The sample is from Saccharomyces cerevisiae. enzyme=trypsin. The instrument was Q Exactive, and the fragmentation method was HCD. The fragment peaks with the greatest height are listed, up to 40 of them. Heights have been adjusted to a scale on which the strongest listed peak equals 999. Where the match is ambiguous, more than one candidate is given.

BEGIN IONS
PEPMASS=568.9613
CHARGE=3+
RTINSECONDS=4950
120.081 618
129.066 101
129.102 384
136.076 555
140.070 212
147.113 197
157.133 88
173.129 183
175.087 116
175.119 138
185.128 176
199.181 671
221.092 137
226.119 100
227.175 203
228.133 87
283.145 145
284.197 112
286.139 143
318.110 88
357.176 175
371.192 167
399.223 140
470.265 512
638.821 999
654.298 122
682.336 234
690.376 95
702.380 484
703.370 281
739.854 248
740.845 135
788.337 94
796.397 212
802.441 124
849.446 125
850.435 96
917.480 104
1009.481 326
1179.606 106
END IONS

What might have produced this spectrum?
ILDSPGIC[Carbamidomethyl]FPSENKK 99%

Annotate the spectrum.
- y11(2+), 638.82
- a2, 199.18
- imm. F, 120.08
- y6, 702.38
- y1-18, 129.10
- y8, 1009.48
- y13(2+), 739.85
- y12(2+), 682.34
- y14(2+), 796.40
- b2, 227.18
- y1, 147.11
- y7, 849.45

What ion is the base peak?
Ion y11(2+) is the peak at m/z 638.821: the last 11 residues (PGICFPSENKK), charge 2+.

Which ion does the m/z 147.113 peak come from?
That peak, m/z 147.113, is y1: the last residue (K), charge 1+.